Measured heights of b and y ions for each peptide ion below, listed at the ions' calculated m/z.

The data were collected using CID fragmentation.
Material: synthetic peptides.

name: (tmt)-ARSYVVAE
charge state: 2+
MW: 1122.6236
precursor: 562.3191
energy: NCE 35
219.0975 [0.100] <y2+>;
301.2073 [0.010] <b1+>;
318.1660 [0.020] <y3+>;
354.2055 [0.080] <b4++>;
403.7397 [0.230] <b5++>;
412.2191 [0.010] <y7++>;
453.2740 [0.590] <b6++>;
457.3084 [0.020] <b2+>;
488.7925 [1.000] <b7++>;
544.3405 [0.070] <b3+>;
580.2977 [0.010] <y5+>;
707.4038 [0.030] <b4+>;
806.4722 [0.210] <b5+>;
823.4308 [0.020] <y7+>;
905.5406 [0.250] <b6+>;
976.5778 [0.070] <b7+>
$$$$

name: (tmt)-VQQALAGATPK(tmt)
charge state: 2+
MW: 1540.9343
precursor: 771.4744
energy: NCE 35
329.2386 [0.140] <b1+>;
376.2757 [0.230] <y1+>;
457.2972 [0.190] <b2+>;
473.3285 [1.000] <y2+>;
543.3295 [0.020] <y9++>;
574.3762 [0.190] <y3+>;
585.3558 [0.240] <b3+>;
607.3588 [0.020] <y10++>;
645.4133 [0.100] <y4+>;
656.3929 [0.630] <b4+>;
702.4348 [0.590] <y5+>;
840.5141 [0.480] <b6+>;
886.5559 [0.230] <y7+>;
897.5355 [0.190] <b7+>;
957.5930 [0.160] <y8+>;
968.5726 [0.330] <b8+>;
1069.6204 [0.520] <b9+>;
1085.6516 [0.070] <y9+>;
1166.6731 [0.070] <b10+>;
1213.7102 [0.120] <y10+>
$$$$

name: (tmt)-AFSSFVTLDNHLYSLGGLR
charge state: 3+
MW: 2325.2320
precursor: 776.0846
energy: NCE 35
288.2030 [0.020] <y2+>;
301.2073 [0.060] <b1+>;
301.6847 [0.020] <y6++>;
345.2245 [0.040] <y3+>;
383.2163 [0.020] <y7++>;
402.2459 [0.130] <y4+>;
439.7584 [0.040] <y8++>;
448.2757 [0.050] <b2+>;
508.2878 [0.150] <y9++>;
515.3300 [0.110] <y5+>;
535.3077 [0.060] <b3+>;
565.3093 [0.250] <y10++>;
602.3621 [0.480] <y6+>;
622.3398 [0.240] <b4+>;
679.3647 [0.160] <y12++>;
724.8722 [1.000] <b11++>;
729.8886 [0.180] <y13++>;
765.4254 [0.820] <y7+>;
769.4082 [0.040] <b5+>;
781.4142 [0.180] <b12++>;
852.9570 [0.060] <y15++>;
862.9459 [0.380] <b13++>;
868.4766 [0.320] <b6+>;
878.5094 [0.670] <y8+>;
896.4730 [0.050] <y16++>;
906.4619 [0.110] <b14++>;
939.9891 [0.060] <y17++>;
963.0040 [0.040] <b15++>;
969.5243 [0.240] <b7+>;
991.5147 [0.110] <b16++>;
1013.5233 [0.080] <y18++>;
1015.5684 [0.190] <y9+>;
1020.0254 [0.130] <b17++>;
1076.5675 [0.130] <b18++>;
1082.6084 [0.080] <b8+>;
1129.6113 [0.130] <y10+>;
1197.6353 [0.330] <b9+>;
1244.6382 [0.160] <y11+>;
1311.6782 [0.240] <b10+>;
1357.7223 [0.030] <y12+>;
1458.7699 [0.030] <y13+>
$$$$

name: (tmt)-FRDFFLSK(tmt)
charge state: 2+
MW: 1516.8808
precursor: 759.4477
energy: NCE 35
376.2757 [0.260] <y1+>;
377.2386 [0.100] <b1+>;
463.3078 [0.260] <y2+>;
471.7554 [0.010] <b5++>;
528.2974 [0.020] <b6++>;
533.3397 [0.230] <b2+>;
571.3320 [0.080] <y7++>;
576.3918 [0.220] <y3+>;
648.3667 [0.630] <b3+>;
723.4603 [0.190] <y4+>;
795.4351 [0.040] <b4+>;
870.5287 [1.000] <y5+>;
942.5035 [0.100] <b5+>;
985.5556 [0.390] <y6+>;
1055.5875 [0.150] <b6+>;
1141.6567 [0.030] <y7+>;
1142.6196 [0.170] <b7+>
$$$$

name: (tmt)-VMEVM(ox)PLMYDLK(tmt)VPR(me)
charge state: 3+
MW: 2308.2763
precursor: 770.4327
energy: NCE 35
286.1874 [0.090] <y2+>;
329.2386 [0.120] <b1+>;
371.7605 [0.050] <y4++>;
385.2558 [0.030] <y3+>;
428.3025 [1.000] <y5++>;
460.2791 [0.070] <b2+>;
485.8160 [0.050] <y6++>;
567.3477 [0.040] <y7++>;
589.3217 [0.250] <b3+>;
632.8679 [0.070] <y8++>;
688.3901 [0.240] <b4+>;
689.4099 [0.090] <y9++>;
737.9363 [0.280] <y10++>;
742.5137 [0.180] <y4+>;
811.4540 [0.060] <y11++>;
835.4255 [0.230] <b5+>;
855.5977 [0.090] <y5+>;
860.9882 [0.110] <y12++>;
925.5095 [0.070] <y13++>;
932.4783 [0.040] <b6+>;
963.0212 [0.160] <b12++>;
970.6247 [0.090] <y6+>;
991.0297 [0.220] <y14++>;
1012.5554 [0.320] <b13++>;
1045.5624 [0.420] <b7+>;
1061.0818 [0.050] <b14++>;
1133.6880 [0.090] <y7+>;
1176.6028 [0.020] <b8+>;
1264.7285 [0.080] <y8+>;
1454.6931 [0.110] <b10+>;
1474.8654 [0.040] <y10+>
$$$$

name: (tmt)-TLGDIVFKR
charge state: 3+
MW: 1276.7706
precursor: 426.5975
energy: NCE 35
175.1190 [0.170] <y1+>;
225.6448 [0.100] <y3++>;
275.1790 [0.220] <y4++>;
303.2139 [0.130] <y2+>;
331.7210 [1.000] <y5++>;
389.2345 [0.040] <y6++>;
444.3019 [0.050] <b2+>;
450.2823 [0.820] <y3+>;
474.2873 [0.010] <y8++>;
501.3234 [0.060] <b3+>;
549.3508 [0.390] <y4+>;
552.3367 [0.100] <b8++>;
616.3503 [0.940] <b4+>;
662.4348 [0.020] <y5+>;
729.4344 [0.360] <b5+>;
828.5028 [0.060] <b6+>
$$$$

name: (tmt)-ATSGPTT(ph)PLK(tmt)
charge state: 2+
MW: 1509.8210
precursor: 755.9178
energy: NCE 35
301.2073 [0.030] <b1+>;
376.2757 [0.240] <y1+>;
402.2550 [0.020] <b2+>;
483.2672 [0.010] <y6++>;
489.2870 [0.100] <b3+>;
511.7779 [0.030] <y7++>;
546.3085 [0.130] <b4+>;
555.2939 [0.010] <y8++>;
586.4125 [1.000] <y3+>;
605.8177 [0.010] <y9++>;
643.3613 [0.040] <b5+>;
744.4089 [0.080] <b6+>;
868.4742 [0.020] <y5+>;
925.4230 [0.020] <b7+>;
965.5270 [0.030] <y6+>;
1022.4757 [0.040] <b8+>;
1109.5806 [0.030] <y8+>;
1135.5598 [0.070] <b9+>;
1210.6282 [0.010] <y9+>
$$$$

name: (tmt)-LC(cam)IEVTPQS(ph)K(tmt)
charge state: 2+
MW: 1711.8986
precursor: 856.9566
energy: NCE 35
343.2543 [0.216] <b1+>;
376.2757 [0.838] <y1+>;
484.7544 [0.027] <y6++>;
503.2849 [0.189] <b2+>;
543.2741 [0.135] <y2+>;
616.3690 [0.243] <b3+>;
671.3327 [0.270] <y3+>;
685.8331 [0.108] <y9++>;
745.4116 [0.540] <b4+>;
768.3854 [0.892] <y4+>;
844.4800 [0.486] <b5+>;
869.4331 [0.162] <y5+>;
945.5276 [1.000] <b6+>;
968.5015 [0.135] <y6+>;
1042.5804 [0.054] <b7+>;
1097.5441 [0.081] <y7+>;
1170.6390 [0.216] <b8+>;
1210.6282 [0.027] <y8+>;
1337.6373 [0.081] <b9+>;
1370.6588 [0.027] <y9+>
$$$$

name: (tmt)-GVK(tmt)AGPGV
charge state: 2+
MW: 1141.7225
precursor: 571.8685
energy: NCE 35
175.1077 [0.010] <y2+>;
272.1605 [0.120] <y3+>;
287.1917 [0.130] <b1+>;
329.1819 [0.060] <y4+>;
386.2601 [0.210] <b2+>;
400.2191 [0.040] <y5+>;
407.7812 [0.500] <b4++>;
428.7763 [0.050] <y7++>;
436.2919 [0.970] <b5++>;
484.8183 [0.160] <b6++>;
513.3290 [1.000] <b7++>;
743.5180 [0.130] <b3+>;
757.4769 [0.310] <y6+>;
814.5551 [0.140] <b4+>;
856.5453 [0.070] <y7+>;
871.5765 [0.250] <b5+>;
968.6293 [0.060] <b6+>
$$$$

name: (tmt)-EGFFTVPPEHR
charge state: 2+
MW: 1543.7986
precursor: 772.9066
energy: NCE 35
312.1779 [0.400] <y2+>;
359.2128 [0.100] <b1+>;
416.2343 [0.110] <b2+>;
441.2205 [0.020] <y3+>;
538.2732 [0.040] <y4+>;
563.3027 [0.190] <b3+>;
635.3260 [0.910] <y5+>;
685.8508 [0.030] <b10++>;
710.3711 [0.200] <b4+>;
734.3944 [0.140] <y6+>;
811.4188 [0.480] <b5+>;
835.4421 [0.130] <y7+>;
910.4872 [1.000] <b6+>;
982.5105 [0.190] <y8+>;
1007.5400 [0.020] <b7+>;
1129.5789 [0.040] <y9+>;
1186.6003 [0.200] <y10+>;
1233.6353 [0.290] <b9+>;
1370.6942 [0.110] <b10+>
$$$$

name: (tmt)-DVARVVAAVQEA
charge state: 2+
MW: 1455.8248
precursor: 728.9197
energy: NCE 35
345.1971 [0.100] <b1+>;
347.1561 [0.020] <y3+>;
435.2740 [0.050] <b6++>;
444.2656 [0.030] <b2+>;
470.7925 [0.080] <b7++>;
471.7720 [0.040] <y9++>;
506.3111 [0.220] <b8++>;
515.3027 [0.030] <b3+>;
555.8453 [0.350] <b9++>;
556.8248 [0.020] <y11++>;
588.2988 [0.010] <y6+>;
619.8746 [1.000] <b10++>;
671.4038 [0.060] <b4+>;
684.3959 [0.860] <b11++>;
687.3672 [0.020] <y7+>;
770.4722 [0.030] <b5+>;
869.5406 [0.090] <b6+>;
940.5778 [0.090] <b7+>;
942.5367 [0.030] <y9+>;
1011.6149 [0.160] <b8+>;
1013.5738 [0.070] <y10+>;
1110.6832 [0.270] <b9+>;
1112.6422 [0.130] <y11+>;
1238.7418 [0.080] <b10+>
$$$$

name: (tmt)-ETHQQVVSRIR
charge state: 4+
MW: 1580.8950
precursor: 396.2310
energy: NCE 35
175.1190 [0.100] <y1+>;
222.6557 [0.010] <y3++>;
288.2030 [0.050] <y2+>;
299.1633 [0.260] <b3++>;
315.7059 [0.180] <y5++>;
329.2016 [0.050] <y8+++>;
359.2128 [0.450] <b1+>;
363.1926 [0.430] <b4++>;
365.2401 [0.330] <y6++>;
374.8879 [0.220] <y9+++>;
408.5704 [0.920] <y10+++>;
427.2219 [0.260] <b5++>;
429.2694 [0.840] <y7++>;
432.2404 [0.230] <b9+++>;
444.3041 [0.010] <y3+>;
460.2605 [0.320] <b2+>;
469.9351 [0.060] <b10+++>;
476.7561 [0.190] <b6++>;
493.2987 [1.000] <y8++>;
526.2903 [0.010] <b7++>;
531.3362 [0.020] <y4+>;
561.8282 [0.040] <y9++>;
569.8063 [0.040] <b8++>;
597.3194 [0.280] <b3+>;
612.3520 [0.030] <y10++>;
630.4045 [0.030] <y5+>;
725.3780 [0.010] <b4+>;
729.4730 [0.010] <y6+>
$$$$

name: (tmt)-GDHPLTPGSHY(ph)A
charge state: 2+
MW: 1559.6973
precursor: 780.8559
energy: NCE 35
287.1917 [0.050] <b1+>;
333.0846 [0.020] <y2+>;
356.1285 [0.010] <y6++>;
402.2186 [0.410] <b2+>;
463.1944 [0.010] <y8++>;
470.1435 [0.110] <y3+>;
474.2610 [0.030] <b7++>;
511.7208 [0.070] <y9++>;
539.2775 [0.360] <b3+>;
546.2878 [0.040] <b9++>;
557.1755 [0.070] <y4+>;
580.2502 [0.020] <y10++>;
614.1970 [0.090] <y5+>;
614.8173 [0.290] <b10++>;
636.3303 [0.040] <b4+>;
711.2498 [1.000] <y6+>;
736.3321 [0.460] <b11++>;
749.4144 [0.600] <b5+>;
812.2975 [0.200] <y7+>;
850.4620 [0.480] <b6+>;
925.3815 [0.100] <y8+>;
947.5148 [0.020] <b7+>;
1004.5363 [0.110] <b8+>;
1022.4343 [0.200] <y9+>;
1091.5682 [0.080] <b9+>;
1159.4932 [0.200] <y10+>;
1274.5201 [0.010] <y11+>
$$$$

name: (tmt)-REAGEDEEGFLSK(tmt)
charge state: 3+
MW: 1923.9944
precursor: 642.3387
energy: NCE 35
258.1606 [0.010] <b2++>;
376.2757 [0.110] <y1+>;
386.2713 [0.090] <b1+>;
444.2246 [1.000] <b6++>;
463.3078 [0.500] <y2+>;
508.7459 [0.150] <b7++>;
573.2673 [0.280] <b8++>;
576.3918 [0.330] <y3+>;
577.3005 [0.080] <y8++>;
601.7780 [0.300] <b9++>;
675.3122 [0.510] <b10++>;
723.4603 [0.080] <y4+>;
731.8542 [0.360] <b11++>;
772.4151 [0.010] <b5+>;
775.3702 [0.080] <b12++>;
780.4817 [0.180] <y5+>;
887.4420 [0.050] <b6+>;
909.5243 [0.050] <y6+>;
1016.4846 [0.010] <b7+>;
1038.5669 [0.170] <y7+>;
1145.5272 [0.020] <b8+>;
1153.5939 [0.010] <y8+>;
1202.5487 [0.040] <b9+>;
1349.6171 [0.030] <b10+>
$$$$